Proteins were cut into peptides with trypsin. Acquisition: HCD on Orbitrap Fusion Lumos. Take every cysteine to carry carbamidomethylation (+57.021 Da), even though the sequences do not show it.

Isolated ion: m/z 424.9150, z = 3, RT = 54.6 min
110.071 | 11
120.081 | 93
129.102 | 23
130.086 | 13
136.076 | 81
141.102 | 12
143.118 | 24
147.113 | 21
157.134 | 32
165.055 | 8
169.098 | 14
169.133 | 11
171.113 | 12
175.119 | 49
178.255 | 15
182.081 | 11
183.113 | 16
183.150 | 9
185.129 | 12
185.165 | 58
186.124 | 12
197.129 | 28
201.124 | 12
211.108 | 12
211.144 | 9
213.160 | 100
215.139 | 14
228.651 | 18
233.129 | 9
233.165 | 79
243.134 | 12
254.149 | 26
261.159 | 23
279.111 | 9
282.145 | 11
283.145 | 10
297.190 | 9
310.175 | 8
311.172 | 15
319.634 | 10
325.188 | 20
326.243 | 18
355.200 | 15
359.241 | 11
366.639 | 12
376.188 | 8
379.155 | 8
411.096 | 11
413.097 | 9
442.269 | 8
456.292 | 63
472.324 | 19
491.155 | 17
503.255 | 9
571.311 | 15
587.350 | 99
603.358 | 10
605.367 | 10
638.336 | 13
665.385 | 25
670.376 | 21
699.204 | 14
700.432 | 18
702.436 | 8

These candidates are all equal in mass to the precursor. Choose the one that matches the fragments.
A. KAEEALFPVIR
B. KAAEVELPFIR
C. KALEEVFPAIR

Which one? C, KALEEVFPAIR.

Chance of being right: 99%
Fragment annotation: {"120.081": "immonium F", "175.119": "y1", "183.113": "b2-17", "228.651": "y4(2+)", "359.241": "y3", "376.188": "int EVF", "442.269": "b4", "456.292": "y4", "571.311": "b5", "603.358": "y5", "670.376": "b6", "702.436": "y6"}